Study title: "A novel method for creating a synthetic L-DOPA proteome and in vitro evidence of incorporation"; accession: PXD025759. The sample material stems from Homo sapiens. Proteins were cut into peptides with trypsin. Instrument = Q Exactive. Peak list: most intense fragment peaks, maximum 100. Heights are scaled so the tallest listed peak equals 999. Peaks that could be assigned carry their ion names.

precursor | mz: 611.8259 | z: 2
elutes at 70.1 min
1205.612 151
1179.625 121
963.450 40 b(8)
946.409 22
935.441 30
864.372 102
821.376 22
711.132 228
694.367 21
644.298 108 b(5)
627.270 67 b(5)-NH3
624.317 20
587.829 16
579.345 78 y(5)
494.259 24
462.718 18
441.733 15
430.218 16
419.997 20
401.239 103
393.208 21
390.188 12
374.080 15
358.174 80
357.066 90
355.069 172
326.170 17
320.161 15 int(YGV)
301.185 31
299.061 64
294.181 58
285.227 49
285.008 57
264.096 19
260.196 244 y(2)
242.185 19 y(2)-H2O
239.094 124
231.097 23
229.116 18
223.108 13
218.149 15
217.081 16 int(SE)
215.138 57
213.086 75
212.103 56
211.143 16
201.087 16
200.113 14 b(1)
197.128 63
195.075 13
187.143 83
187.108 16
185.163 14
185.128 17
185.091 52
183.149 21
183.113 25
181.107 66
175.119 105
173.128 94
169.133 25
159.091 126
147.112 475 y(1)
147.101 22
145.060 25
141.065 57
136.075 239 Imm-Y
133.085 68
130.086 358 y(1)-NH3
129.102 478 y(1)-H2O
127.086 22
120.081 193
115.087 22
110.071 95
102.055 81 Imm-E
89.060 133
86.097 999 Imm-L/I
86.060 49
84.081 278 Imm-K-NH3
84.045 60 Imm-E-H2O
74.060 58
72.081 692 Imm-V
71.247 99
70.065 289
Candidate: (+43.01)-RLSEDYGVLK (moderate, 80%)
Precursor neutral mass: 1221.637 Da